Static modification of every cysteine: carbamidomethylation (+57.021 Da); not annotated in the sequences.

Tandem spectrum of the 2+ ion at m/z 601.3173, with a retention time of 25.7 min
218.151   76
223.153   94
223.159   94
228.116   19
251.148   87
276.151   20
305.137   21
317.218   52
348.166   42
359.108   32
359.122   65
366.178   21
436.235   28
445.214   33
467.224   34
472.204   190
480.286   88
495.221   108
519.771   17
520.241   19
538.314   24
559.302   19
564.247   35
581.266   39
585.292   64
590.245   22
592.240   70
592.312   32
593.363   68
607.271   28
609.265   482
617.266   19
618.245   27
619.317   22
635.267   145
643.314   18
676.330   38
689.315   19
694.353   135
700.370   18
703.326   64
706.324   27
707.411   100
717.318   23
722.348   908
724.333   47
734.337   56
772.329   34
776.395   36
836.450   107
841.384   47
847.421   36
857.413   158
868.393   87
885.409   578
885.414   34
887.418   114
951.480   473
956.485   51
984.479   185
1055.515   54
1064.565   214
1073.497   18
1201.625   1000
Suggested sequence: HIDENLYVAK - 99%
PTMs: none; Chemical formula: C54H84N14O17; Calculated monoisotopic mass: 1200.6139 Da; Precursor mass error: +5.1 ppm; Bonds covered: 9 of 9; Stretches of unproven order: none
Peaks accounted for:
218.151   76 <y2>
223.153   94 <a2>
223.159   94 <none>
228.116   19 <none>
251.148   87 <b2>
276.151   20 <none>
305.137   21 <b5(2+)>
317.218   52 <y3>
348.166   42 <b3-H2O>
359.108   32 <none>
359.122   65 <int. DEN>
366.178   21 <b3>
436.235   28 <none>
445.214   33 <none>
467.224   34 <a4>
472.204   190 <int. IDEN>
480.286   88 <y4>
495.221   108 <b4>
519.771   17 <none>
520.241   19 <int. ENLY>
538.314   24 <none>
559.302   19 <none>
564.247   35 <none>
581.266   39 <a5>
585.292   64 <none>
590.245   22 <none>
592.240   70 <b5-NH3>
592.312   32 <precursor-H2O(2+)>
593.363   68 <y5>
607.271   28 <none>
609.265   482 <b5>
617.266   19 <none>
618.245   27 <none>
619.317   22 <none>
635.267   145 <none>
643.314   18 <none>
676.330   38 <none>
689.315   19 <none>
694.353   135 <a6>
700.370   18 <none>
703.326   64 <none>
706.324   27 <none>
707.411   100 <y6>
717.318   23 <none>
722.348   908 <b6>
724.333   47 <none>
734.337   56 <none>
772.329   34 <none>
776.395   36 <none>
836.450   107 <y7>
841.384   47 <none>
847.421   36 <none>
857.413   158 <a7>
868.393   87 <b7-NH3>
885.409   578 <b7>
885.414   34 <none>
887.418   114 <none>
951.480   473 <y8>
956.485   51 <a8>
984.479   185 <b8>
1055.515   54 <b9>
1064.565   214 <y9>
1073.497   18 <none>
1201.625   1000 <precursor>

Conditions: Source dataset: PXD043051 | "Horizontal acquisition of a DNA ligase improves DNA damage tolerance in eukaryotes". Organism of origin: Adineta vaga. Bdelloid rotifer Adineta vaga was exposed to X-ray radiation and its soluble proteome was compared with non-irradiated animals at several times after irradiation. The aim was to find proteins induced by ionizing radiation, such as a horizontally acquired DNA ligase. Conditions of this sample: material: whole animal soluble protein extract. The digest was prepared with trypsin. Acquisition was done on timsTOF Pro.